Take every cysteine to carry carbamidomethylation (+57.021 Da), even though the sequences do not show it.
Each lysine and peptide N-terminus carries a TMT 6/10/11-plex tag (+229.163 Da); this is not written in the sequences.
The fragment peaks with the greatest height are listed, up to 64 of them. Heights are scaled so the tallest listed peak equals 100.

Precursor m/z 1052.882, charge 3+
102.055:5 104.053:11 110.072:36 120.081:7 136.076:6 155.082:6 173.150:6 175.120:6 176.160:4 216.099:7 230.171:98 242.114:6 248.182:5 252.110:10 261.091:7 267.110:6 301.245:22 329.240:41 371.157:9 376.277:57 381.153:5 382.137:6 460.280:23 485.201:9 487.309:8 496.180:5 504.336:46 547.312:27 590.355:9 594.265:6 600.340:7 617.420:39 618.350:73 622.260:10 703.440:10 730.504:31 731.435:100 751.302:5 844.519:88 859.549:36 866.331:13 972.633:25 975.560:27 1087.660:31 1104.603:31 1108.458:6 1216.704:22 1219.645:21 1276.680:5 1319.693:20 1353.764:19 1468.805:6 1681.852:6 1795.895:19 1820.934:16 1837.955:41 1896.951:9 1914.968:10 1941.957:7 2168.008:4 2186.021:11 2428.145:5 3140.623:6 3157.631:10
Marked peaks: {"376.277": "y1", "504.336": "y2", "617.420": "y3", "730.504": "y4", "859.549": "y5", "972.633": "y6", "1087.660": "y7", "1216.704": "y8", "1353.764": "y9", "1837.955": "y14", "329.240": "b1", "460.280": "b2", "547.312": "b3", "618.350": "b4", "731.435": "b5", "844.519": "b6", "975.560": "b7", "1104.603": "b8", "1319.693": "b10", "487.309": "y2-NH3", "1820.934": "y14-NH3", "600.340": "b4-H2O", "2168.008": "b18-NH3", "301.245": "a1", "590.355": "a4", "703.440": "a5", "155.082": "int. PG", "216.099": "int. NT", "242.114": "int. PGS", "252.110": "int. NH", "261.091": "int. ME", "267.110": "int. HE", "371.157": "int. PGSE", "381.153": "int. ENH", "382.137": "int. HED", "485.201": "int. PGSEN", "496.180": "int. NHED", "622.260": "int. PGSENH", "102.055": "Imm-E", "104.053": "Imm-M", "110.072": "Imm-H", "230.171": "whole tag"}
Potential peptides:
- VMSAILMENTPGSENHEDIELLQK: 99%
Formula: C130[13C]8H228N32[15N]2O45S2 | Explained intensity: 86% | Bonds covered: 18 of 23 | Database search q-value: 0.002 | Protein: TOM1-like protein 1 (TOM1L1, O75674) | Protein's organism: Homo sapiens | Observed mass: 3155.624 Da | Residues the ladder does not order: N9-T10, P11-N15

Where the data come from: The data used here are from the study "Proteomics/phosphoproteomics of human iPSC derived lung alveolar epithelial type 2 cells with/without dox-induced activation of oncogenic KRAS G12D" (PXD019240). The sample was obtained from Homo sapiens. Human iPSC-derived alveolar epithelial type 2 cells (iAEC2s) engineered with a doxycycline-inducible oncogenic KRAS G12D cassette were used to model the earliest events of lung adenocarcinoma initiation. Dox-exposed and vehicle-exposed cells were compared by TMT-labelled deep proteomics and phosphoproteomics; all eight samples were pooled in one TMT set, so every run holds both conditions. Recorded for this sample: strain: iPSC line with NKX2-1 GFP and SFTPC tdTomato reporters; material: iPSC-derived alveolar epithelial type 2 cells; genotype: doxycycline-inducible KRAS G12D in AAVS1; extract: whole proteome; tmt mix: doxycycline vs vehicle. Protein cleavage by trypsin. Measured on Q Exactive HF-X. The software merged each recognised isotope cluster into one peak at charge 1.